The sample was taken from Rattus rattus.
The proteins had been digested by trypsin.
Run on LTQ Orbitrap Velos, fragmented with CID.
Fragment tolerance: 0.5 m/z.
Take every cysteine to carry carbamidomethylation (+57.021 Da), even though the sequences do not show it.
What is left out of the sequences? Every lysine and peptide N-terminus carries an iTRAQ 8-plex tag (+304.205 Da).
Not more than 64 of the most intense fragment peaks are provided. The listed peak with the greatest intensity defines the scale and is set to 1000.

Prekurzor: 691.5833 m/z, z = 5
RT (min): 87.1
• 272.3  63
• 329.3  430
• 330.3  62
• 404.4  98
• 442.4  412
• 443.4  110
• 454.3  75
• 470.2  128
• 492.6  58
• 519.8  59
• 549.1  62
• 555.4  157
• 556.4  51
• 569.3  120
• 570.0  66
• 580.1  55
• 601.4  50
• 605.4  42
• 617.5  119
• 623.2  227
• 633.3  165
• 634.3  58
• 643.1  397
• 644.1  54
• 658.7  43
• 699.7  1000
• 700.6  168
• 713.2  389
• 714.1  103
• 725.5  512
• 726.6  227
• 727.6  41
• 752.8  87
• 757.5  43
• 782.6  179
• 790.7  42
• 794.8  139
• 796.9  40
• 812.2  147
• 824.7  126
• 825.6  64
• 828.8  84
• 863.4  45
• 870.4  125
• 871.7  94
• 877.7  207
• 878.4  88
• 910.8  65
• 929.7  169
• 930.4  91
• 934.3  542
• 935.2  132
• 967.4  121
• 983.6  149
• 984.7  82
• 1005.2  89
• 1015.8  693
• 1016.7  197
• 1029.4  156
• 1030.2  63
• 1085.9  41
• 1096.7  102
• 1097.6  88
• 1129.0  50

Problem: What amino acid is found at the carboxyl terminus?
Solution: Arginine, R.

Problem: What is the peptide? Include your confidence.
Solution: {"VSDKVM(+15.99)IPQDEYPEINFVGLLIGPR": "99%"}

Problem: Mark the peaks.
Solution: 272.3 y2; 329.3 y3; 404.4 b1; 442.4 y4; 443.4 y4 isotope; 555.4 y5; 556.4 y5 isotope; 569.3 b5²⁺; 643.1 b6²⁺; 699.7 b7²⁺; 713.2 y13²⁺; 725.5 y7; 726.6 y7 isotope; 794.8 y14²⁺; 812.2 b9²⁺; 824.7 y8; 825.6 y8 isotope; 934.3 b11²⁺; 1015.8 b12²⁺; 1029.4 y18²⁺; 1129.0 b14²⁺

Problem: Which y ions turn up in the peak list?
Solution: y2, y3, y4, y5, y7, y8, y13, y14 and y18.

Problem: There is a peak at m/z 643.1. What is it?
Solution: Ion b6²⁺ is the peak at m/z 643.1: the first 6 residues (VSDKVM), charge 2+.

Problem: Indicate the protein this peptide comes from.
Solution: Splicing factor 1 (Sf1, F1LM37, Rattus norvegicus), residues 138 to 162; the same sequence is also encoded elsewhere (other genes: 1).